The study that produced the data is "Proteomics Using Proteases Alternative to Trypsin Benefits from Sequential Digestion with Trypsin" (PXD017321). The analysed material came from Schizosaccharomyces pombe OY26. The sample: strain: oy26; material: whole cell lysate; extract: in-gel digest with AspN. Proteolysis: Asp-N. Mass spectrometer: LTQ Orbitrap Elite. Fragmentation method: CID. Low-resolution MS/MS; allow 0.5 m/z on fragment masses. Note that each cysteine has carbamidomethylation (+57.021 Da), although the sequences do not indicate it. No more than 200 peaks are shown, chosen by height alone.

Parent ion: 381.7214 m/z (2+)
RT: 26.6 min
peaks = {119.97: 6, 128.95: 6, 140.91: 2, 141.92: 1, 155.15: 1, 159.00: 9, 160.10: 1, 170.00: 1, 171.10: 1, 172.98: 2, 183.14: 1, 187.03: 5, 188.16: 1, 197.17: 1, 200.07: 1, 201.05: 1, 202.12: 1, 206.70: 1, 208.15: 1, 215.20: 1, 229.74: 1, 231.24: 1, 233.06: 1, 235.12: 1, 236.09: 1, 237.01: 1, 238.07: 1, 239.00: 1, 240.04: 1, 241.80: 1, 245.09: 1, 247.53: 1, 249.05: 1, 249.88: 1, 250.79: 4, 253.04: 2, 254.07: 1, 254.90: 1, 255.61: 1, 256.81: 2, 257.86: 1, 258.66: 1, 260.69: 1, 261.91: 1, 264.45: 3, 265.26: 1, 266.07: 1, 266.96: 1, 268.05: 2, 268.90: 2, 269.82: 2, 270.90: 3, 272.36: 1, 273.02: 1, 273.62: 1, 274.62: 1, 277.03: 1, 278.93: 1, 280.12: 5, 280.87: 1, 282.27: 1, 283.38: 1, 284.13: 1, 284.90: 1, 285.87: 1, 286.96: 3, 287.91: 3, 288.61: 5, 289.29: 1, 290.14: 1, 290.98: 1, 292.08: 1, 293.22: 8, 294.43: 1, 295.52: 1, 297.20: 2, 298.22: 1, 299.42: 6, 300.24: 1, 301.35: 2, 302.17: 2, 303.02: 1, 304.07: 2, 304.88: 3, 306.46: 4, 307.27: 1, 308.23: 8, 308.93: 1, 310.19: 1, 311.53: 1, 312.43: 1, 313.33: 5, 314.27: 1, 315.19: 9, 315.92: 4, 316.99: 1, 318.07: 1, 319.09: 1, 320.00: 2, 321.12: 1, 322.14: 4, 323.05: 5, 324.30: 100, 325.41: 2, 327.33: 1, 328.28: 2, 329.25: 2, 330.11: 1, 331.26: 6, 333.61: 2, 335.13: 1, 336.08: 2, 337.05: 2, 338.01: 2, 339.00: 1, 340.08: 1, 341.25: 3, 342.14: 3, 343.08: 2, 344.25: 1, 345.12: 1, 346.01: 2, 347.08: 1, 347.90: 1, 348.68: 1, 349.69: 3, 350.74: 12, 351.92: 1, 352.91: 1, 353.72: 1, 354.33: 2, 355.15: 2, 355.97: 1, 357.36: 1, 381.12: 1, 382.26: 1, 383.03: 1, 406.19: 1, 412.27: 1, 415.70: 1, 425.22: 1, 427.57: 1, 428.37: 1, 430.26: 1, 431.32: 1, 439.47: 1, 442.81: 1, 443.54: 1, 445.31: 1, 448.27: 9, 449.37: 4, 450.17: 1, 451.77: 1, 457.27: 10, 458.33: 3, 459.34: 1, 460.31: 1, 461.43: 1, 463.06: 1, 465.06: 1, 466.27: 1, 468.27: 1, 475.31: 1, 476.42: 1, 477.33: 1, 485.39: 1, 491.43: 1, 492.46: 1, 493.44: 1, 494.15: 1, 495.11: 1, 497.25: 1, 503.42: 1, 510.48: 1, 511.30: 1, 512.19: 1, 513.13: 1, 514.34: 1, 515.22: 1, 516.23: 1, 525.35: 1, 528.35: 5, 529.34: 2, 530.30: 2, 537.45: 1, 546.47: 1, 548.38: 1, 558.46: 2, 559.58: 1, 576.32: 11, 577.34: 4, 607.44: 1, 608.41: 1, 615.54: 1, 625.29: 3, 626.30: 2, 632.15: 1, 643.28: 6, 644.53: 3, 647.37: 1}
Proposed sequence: DAKKSLT, secure
Elemental formula: C32H59N9O12; Bonds covered: 4 of 6; Protein: Hydroxymethylglutaryl-CoA synthase (hcs1, P54874); Protein positions: 289-295; Protein's organism: Schizosaccharomyces pombe; Precursor neutral mass: 761.428 Da; Residues the ladder does not order: K4-L6
What each peak is: 119.97 [y1+], 159.00 [a2+], 187.03 [b2+], 302.17 [y3-H2O+], 315.19 [b3+], 324.30 [y6++], 448.27 [y4+], 449.37 [y4+ iso1], 576.32 [y5+], 577.34 [y5+ iso1], 625.29 [b6-H2O+], 643.28 [b6+]